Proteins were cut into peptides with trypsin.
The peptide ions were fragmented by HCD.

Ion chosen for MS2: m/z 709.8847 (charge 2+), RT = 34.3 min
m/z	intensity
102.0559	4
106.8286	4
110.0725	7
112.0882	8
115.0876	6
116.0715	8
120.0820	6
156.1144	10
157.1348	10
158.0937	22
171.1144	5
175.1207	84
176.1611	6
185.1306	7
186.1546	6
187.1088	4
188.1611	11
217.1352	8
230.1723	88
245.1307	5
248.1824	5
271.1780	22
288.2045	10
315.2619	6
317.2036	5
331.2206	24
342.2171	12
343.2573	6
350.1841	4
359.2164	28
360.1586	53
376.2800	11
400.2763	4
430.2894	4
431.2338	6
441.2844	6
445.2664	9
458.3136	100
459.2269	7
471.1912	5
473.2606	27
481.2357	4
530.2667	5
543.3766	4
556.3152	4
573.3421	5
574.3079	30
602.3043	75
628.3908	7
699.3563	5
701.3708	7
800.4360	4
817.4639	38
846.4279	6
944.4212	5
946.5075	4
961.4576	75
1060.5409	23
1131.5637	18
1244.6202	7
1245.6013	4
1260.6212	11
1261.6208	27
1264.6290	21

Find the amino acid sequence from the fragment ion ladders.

The neutral mass calculated from the precursor m/z 709.8847 and charge 2+ is 1417.755 Da.

y ions, from the C-terminus, starting at water plus a proton (19.018):
y1 175.1207: +156.1029 = R
y2 288.2045: +113.0838 = L/I
y4 458.3136: +170.1091 = a gap that may be A + V, or G + L/I (this step gives no order)
y5 573.3421: +115.0285 = D
y7 817.4639: +244.1218 = a gap that may be F + P, or L/I + M (this step gives no order)
y8 946.5075: +129.0436 = E
Going from the last y ion to the whole peptide (MH+): 472.25 = a gap that may be D + Q, or E + N, or G + W, after taking off the terminal +229.16 (this step gives no order)

b ions read from the N-terminal end; the starting point is a proton (1.007):
b1 359.2164: +358.2091 = E with the terminal +229.16
b2 473.2606: +114.0442 = N
b3 602.3043: +129.0437 = E
b4 699.3563: +97.0520 = P
b5 846.4279: +147.0716 = F
b6 961.4576: +115.0297 = D
b8 1131.5637: +170.1061 = a gap that may be A + V, or G + L/I (this step gives no order)
How far from the last b ion to MH+ minus water? 269.19 = a gap that may be L/I + R (this step gives no order)

Combined: [+229.1629]-ENEPFD<gap 170.1061>LR. These steps give only the mass of each gap. L stands for leucine or isoleucine, which have the same mass.

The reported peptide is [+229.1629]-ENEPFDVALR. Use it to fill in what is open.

VA weighs 170.106, for the gap of 170.1061.
Its calculated mass is 1417.740 Da, and the precursor gives 1417.755.

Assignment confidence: almost certain, 99%
Labelled peaks:
- y1, 175.12
- y2, 288.20
- y4, 458.31
- y5, 573.34
- y7, 817.46
- y8, 946.51
- b1, 359.22
- b2, 473.26
- b3, 602.30
- b4, 699.36
- b5, 846.43
- b6, 961.46
- b8, 1131.56
- y1-NH3, 158.09
- y2-NH3, 271.18
- y3-NH3, 342.22
- y4-NH3, 441.28
- y5-NH3, 556.32
- y7-NH3, 800.44
- b6-NH3, 944.42
- a1, 331.22
- a2, 445.27
- a3, 574.31
- precursor-NH3^2, 701.37
- int. AL-CO, 157.13
- int. VA, 171.11
- int. AL, 185.13
- int. PF-CO, 217.14
- int. PF, 245.13
- int. PFD, 360.16
- int. PFDV, 459.23
- int. PFDVA, 530.27
- E immonium, 102.06
- R-NH3 immonium, 112.09
- F immonium, 120.08
- intact tag, 230.17